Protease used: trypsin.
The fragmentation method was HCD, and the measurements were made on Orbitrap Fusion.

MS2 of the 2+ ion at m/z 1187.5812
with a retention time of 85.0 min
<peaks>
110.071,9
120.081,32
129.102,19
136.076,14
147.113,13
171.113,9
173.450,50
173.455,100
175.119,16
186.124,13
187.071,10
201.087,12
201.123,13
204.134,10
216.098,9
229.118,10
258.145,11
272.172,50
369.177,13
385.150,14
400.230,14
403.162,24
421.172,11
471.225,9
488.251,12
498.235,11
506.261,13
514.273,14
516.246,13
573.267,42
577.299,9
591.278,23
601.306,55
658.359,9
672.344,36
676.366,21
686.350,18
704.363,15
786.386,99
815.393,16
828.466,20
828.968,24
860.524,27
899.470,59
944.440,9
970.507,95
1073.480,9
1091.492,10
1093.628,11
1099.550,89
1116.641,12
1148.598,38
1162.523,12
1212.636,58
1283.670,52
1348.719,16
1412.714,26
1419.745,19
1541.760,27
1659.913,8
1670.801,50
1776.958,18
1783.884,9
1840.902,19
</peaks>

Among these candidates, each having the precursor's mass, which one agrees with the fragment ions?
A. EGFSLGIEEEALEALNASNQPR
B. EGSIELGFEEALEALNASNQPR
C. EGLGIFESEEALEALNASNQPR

Result: A, EGFSLGIEEEALEALNASNQPR. Matched b and y ions stand at 23 for A, 17 for B and 17 for C.

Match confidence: firm
Matched peaks: y7 at 786.386, y9 at 970.507, y10 at 1099.550, y8 at 899.470, y11 at 1212.636, y5 at 601.306, y12 at 1283.670, y2 at 272.172, y15 at 1670.801, b6-H2O at 573.267, y6 at 672.344, imm F at 120.081, y14 at 1541.760, y13 at 1412.714, b4-H2O at 403.162, b6 at 591.278, a7 at 676.366, y17 at 1840.902, b7-H2O at 686.350, y1 at 175.119, b8-H2O at 815.393, b7 at 704.363, y3 at 400.230, y4 at 514.273, internal SL at 201.123, b5-H2O at 516.246, internal EA at 201.087, b11 at 1162.523, internal SLG at 258.145, b4 at 421.172, b10 at 1091.492, b2 at 187.071, internal LG at 171.113, b9-H2O at 944.440, y16 at 1783.884, b10-H2O at 1073.480